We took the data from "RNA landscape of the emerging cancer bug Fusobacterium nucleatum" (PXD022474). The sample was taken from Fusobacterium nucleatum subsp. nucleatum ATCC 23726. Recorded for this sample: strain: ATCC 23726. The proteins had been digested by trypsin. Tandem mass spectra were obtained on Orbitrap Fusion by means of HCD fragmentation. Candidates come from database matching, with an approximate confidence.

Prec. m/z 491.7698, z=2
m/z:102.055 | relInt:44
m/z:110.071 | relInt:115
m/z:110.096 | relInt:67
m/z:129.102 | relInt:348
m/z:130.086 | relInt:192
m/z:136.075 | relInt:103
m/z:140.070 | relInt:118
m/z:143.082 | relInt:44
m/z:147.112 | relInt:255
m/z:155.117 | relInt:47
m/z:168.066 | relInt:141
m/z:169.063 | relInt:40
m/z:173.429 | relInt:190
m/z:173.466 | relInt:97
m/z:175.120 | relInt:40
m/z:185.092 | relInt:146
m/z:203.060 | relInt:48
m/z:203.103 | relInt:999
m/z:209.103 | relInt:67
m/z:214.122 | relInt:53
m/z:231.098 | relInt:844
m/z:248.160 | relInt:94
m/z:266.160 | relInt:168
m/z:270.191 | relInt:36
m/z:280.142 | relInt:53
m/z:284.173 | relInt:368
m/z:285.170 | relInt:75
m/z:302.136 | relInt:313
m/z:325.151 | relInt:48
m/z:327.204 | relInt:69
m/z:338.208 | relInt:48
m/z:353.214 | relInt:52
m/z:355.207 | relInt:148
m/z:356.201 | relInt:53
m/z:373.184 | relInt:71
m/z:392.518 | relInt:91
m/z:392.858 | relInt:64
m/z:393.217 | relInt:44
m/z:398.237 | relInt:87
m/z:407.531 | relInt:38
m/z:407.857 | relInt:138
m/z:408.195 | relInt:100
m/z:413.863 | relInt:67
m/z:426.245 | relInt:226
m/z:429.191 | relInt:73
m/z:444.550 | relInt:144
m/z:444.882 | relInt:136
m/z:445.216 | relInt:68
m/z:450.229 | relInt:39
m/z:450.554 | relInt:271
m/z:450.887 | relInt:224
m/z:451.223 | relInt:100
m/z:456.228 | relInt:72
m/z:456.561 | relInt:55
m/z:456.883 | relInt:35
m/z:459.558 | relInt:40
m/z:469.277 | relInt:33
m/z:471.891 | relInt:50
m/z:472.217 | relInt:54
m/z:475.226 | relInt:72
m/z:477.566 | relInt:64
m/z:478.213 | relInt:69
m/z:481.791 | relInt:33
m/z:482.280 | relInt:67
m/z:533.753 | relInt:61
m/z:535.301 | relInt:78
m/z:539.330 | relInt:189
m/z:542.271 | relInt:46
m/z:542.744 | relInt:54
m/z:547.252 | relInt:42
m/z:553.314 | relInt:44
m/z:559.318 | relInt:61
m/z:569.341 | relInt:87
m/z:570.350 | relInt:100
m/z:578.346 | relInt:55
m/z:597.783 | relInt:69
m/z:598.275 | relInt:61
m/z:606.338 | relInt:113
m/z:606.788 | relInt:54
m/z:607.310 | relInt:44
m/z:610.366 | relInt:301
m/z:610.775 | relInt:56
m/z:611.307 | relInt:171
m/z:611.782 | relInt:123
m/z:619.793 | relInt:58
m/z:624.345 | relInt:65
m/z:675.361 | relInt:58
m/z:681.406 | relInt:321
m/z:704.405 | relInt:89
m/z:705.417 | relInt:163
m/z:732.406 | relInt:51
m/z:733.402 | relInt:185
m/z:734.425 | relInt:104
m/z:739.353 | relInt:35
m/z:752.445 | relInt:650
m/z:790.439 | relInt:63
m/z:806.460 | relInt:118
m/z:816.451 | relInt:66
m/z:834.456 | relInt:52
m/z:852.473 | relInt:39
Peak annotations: 102.055 is imm. E, 110.071 is imm. H, 129.102 is y1-18, 130.086 is y1-17, 143.082 is internal AA, 147.112 is y1, 203.103 is a2, 209.103 is internal AH, 231.098 is b2, 266.160 is y2-18, 280.142 is internal AAH, 284.173 is y2, 302.136 is b3, 327.204 is internal AAAL, 355.207 is y3, 426.245 is y4, 539.330 is y5, 610.366 is y6, 681.406 is y7, 752.445 is y8
Potential peptides:
* TEAAALAAHK (confidence 99%)
Intensity explained: 47%
Bond coverage: 8 of 9
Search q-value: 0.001
From protein: Fructose-1,6-bisphosphatase (glpX, D5RCD7)
Protein positions: 13-22
Peptide ends: one end was not made by the enzyme
Residues the ladder does not order: T1-E2